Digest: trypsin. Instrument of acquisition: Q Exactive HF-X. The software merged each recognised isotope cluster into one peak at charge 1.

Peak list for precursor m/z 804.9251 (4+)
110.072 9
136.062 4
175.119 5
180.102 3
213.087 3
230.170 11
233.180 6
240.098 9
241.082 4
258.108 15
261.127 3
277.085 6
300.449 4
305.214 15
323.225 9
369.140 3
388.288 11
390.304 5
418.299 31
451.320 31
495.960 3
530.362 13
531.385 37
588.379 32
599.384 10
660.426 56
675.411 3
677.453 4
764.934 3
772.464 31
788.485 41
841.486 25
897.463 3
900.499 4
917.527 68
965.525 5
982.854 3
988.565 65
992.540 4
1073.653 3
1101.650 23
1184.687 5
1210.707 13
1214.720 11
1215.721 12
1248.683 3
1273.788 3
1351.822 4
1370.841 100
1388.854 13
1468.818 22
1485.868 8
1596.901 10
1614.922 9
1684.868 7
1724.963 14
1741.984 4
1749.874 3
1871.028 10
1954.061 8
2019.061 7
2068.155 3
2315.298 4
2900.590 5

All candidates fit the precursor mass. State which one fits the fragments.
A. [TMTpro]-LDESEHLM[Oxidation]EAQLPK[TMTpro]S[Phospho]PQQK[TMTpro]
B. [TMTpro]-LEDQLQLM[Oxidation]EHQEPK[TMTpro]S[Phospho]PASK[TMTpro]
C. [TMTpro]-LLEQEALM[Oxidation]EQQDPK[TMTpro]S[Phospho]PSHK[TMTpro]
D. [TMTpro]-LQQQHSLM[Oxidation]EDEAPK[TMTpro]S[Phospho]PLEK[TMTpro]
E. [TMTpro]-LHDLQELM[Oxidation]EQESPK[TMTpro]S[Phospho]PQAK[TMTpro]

The answer is C.

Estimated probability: 99%
Interpreted peaks:
m/z 451.32: y1+
m/z 588.38: y2+
m/z 675.41: y3+
m/z 772.46: y4+
m/z 1468.82: y7+
m/z 418.30: b1+
m/z 531.39: b2+
m/z 660.43: b3+
m/z 788.49: b4+
m/z 917.53: b5+
m/z 988.57: b6+
m/z 1101.65: b7+
m/z 1248.68: b8+
m/z 841.49: y5-H3PO4+
m/z 1273.79: y6-H3PO4+
m/z 1370.84: y7-H3PO4+
m/z 1485.87: y8-H3PO4+
m/z 1741.98: y10-H3PO4+
m/z 1871.03: y11-H3PO4+
m/z 900.50: b5-NH3+
m/z 1184.69: b8-CH4SO+
m/z 1684.87: b12-CH4SO+
m/z 390.30: a1+
m/z 1073.65: a7+
m/z 213.09: internal DP
m/z 240.10: internal EQ-H2O
m/z 258.11: internal EQ
m/z 261.13: internal LM[Oxidation]
m/z 277.09: internal M[Oxidation]E
m/z 530.36: internal PK[TMTpro]
m/z 110.07: immonium H
m/z 305.21: tag ion